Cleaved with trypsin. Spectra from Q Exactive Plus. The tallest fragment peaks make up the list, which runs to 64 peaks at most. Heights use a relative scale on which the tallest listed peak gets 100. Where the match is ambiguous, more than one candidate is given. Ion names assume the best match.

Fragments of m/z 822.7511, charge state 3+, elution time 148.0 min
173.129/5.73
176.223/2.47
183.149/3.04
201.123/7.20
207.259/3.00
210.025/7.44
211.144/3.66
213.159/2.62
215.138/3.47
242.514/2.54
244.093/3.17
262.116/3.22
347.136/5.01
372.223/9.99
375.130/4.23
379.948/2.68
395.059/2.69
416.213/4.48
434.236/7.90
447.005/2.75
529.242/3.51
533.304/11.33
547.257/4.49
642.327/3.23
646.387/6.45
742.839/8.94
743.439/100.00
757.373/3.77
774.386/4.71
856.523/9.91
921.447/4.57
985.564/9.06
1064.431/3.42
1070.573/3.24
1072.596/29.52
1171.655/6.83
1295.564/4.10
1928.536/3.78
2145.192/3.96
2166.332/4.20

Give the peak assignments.
434.236 -> y4+ | 533.304 -> y5+ | 646.387 -> y6+ | 743.439 -> y7+ | 372.223 -> y7++ | 856.523 -> y8+ | 985.564 -> y9+ | 1072.596 -> y10+ | 1171.655 -> y11+ | 201.123 -> b2+ | 416.213 -> b4+ | 547.257 -> b5+ | 774.386 -> b7+ | 921.447 -> b8+ | 1295.564 -> b11+ | 529.242 -> b5-H2O+ | 642.327 -> b6-H2O+ | 173.129 -> a2+ | 183.149 -> internal-IP-CO | 211.144 -> internal-IP | 213.159 -> internal-LV | 244.093 -> internal-DQ | 262.116 -> internal-NF | 347.136 -> internal-SQM | 375.130 -> internal-MDQ

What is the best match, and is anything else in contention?
1. SLSQMLNFMDQVSEIPLVSATR - 99%

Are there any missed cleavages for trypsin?
Missed cleavages: none.

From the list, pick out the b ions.
b2, b4, b5, b7, b8 and b11.

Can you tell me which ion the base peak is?
The peak at m/z 743.439 comes from y7+, that is, the last 7 residues (PLVSATR), charge 1+.

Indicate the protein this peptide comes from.
23.5 kDa heat shock protein, mitochondrial (HSP23.5, Q9FGM9), residues 79 to 100; number of other genes with the same peptide: 3.